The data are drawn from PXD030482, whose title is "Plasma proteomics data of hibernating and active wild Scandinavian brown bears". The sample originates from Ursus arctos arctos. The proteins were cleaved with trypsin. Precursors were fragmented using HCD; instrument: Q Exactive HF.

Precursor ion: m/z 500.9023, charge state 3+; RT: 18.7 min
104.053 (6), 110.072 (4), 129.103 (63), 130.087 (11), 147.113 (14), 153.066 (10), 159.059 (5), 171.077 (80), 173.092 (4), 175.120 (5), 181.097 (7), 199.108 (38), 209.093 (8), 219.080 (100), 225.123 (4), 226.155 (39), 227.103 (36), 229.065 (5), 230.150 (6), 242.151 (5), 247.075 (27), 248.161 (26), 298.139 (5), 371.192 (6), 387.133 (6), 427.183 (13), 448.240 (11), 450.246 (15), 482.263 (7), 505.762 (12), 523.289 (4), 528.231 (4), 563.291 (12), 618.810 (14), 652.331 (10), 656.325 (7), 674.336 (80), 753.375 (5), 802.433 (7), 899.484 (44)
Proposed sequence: DMEPEPKPEAETK
ID confidence: confident
Formula: C63H101N15O25S
Error: +2.5 ppm
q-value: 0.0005
Peptide ends: one end was not made by the enzyme
Order not fixed by the main ion series: D1-M2, P4-E5, P8-E9, A10-E11
Matched peaks: 104.053 = immonium M; 129.103 = y(1)-H2O; 130.087 = y(1)-NH3; 147.113 = y(1); 199.108 = internal EP-CO; 209.093 = internal EP-H2O; 219.080 = a(2); 226.155 = internal PK; 227.103 = internal EP; 229.065 = b(2)-H2O; 230.150 = y(2)-H2O; 247.075 = b(2); 248.161 = y(2); 298.139 = internal PEA; 427.183 = internal PEAE; 448.240 = y(4); 450.246 = y(8) 2+; 505.762 = y(9)-H2O 2+; 523.289 = internal PKPEA; 528.231 = internal PEAET; 563.291 = y(10) 2+; 618.810 = y(11)-H2O 2+; 652.331 = internal PKPEAE; 656.325 = y(6)-H2O; 674.336 = y(6); 802.433 = y(7); 899.484 = y(8)